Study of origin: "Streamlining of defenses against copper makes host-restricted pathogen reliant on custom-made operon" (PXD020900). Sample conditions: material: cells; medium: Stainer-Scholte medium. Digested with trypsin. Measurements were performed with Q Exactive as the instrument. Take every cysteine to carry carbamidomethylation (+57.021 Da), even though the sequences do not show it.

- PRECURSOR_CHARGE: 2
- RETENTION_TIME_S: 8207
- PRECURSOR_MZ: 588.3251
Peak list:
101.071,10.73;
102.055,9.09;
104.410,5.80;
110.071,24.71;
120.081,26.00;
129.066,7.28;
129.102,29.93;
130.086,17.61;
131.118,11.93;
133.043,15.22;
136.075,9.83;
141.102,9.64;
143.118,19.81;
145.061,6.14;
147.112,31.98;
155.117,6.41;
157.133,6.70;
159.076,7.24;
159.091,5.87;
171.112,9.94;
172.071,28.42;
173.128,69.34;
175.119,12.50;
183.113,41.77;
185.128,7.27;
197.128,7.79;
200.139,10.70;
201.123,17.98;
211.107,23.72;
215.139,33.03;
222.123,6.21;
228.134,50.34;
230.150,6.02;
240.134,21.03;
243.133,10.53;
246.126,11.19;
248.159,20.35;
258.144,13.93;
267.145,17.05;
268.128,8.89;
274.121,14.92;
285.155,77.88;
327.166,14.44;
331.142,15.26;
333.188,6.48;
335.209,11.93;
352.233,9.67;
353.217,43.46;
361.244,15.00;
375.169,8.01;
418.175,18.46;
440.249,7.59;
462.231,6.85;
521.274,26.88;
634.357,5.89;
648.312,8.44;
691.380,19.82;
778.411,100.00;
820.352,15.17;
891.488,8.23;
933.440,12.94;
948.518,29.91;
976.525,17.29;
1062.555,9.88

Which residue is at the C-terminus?
The residue is lysine (K).

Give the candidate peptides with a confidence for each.
LNGISGLCITK
Match confidence: 0.99

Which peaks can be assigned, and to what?
m/z 147.112: y1
m/z 248.159: y2
m/z 361.244: y3
m/z 521.274: y4
m/z 634.357: y5
m/z 691.380: y6
m/z 778.411: y7
m/z 891.488: y8
m/z 948.518: y9
m/z 1062.555: y10
m/z 228.134: b2
m/z 285.155: b3
m/z 129.102: y1-H2O
m/z 130.086: y1-NH3
m/z 230.150: y2-H2O
m/z 211.107: b2-NH3
m/z 267.145: b3-H2O
m/z 268.128: b3-NH3
m/z 200.139: a2
m/z 143.118: int. GI-CO
m/z 145.061: int. SG
m/z 171.112: int. GI
m/z 172.071: int. NG
m/z 173.128: int. IS-CO
m/z 183.113: int. IS-H2O
m/z 197.128: int. IT-H2O
m/z 201.123: int. IS
m/z 215.139: int. IT
m/z 240.134: int. GIS-H2O
m/z 246.126: int. LC-CO
m/z 258.144: int. GIS
m/z 274.121: int. LC
m/z 331.142: int. GLC
m/z 375.169: int. CIT
m/z 418.175: int. SGLC
m/z 133.043: immonium C(cam)

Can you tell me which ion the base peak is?
m/z 778.411 is assigned as y7, that is, the last 7 residues (SGLCITK), charge 1+.

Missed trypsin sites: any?
It has none.

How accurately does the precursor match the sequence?
The error is -2.0 ppm, given a calculated m/z of 588.3263.